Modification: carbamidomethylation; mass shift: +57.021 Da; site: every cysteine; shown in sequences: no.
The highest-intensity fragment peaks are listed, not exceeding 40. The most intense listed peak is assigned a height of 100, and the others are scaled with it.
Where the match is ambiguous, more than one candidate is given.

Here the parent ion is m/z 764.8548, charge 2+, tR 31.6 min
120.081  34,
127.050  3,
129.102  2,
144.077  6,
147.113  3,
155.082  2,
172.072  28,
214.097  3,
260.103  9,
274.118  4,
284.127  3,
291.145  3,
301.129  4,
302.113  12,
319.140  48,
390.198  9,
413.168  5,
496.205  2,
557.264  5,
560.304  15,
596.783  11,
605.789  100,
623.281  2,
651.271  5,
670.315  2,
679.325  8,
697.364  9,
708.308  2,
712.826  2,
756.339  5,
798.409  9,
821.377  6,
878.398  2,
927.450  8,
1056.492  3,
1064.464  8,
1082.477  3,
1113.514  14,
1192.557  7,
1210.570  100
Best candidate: NGFPGEETHGLGGEK
Certainty: 0.99
Error: -0.2 ppm | Share of listed intensity explained: 90% | Cleavages seen: 10 of 14 | Order not shown by the fragments: N1-G2, G10-L11, G12-E14
Annotation:
120.08  F immonium
129.10  y1-H2O
144.08  a2
147.11  y1
155.08  PG internal
172.07  b2
291.15  a3
301.13  b3-H2O
302.11  b3-NH3
319.14  b3
390.20  y4
413.17  PGEE internal
557.26  y11++
560.30  y6
596.78  y12-H2O++
605.79  y12++
651.27  PGEETH internal
670.32  y13-H2O++
679.33  y13++
697.36  y7
756.34  precursor-NH3++
798.41  y8
927.45  y9
1056.49  y10
1113.51  y11
1192.56  y12-H2O
1210.57  y12

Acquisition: The sample was sourced from Homo sapiens. Protease: trypsin. Acquired with HCD fragmentation.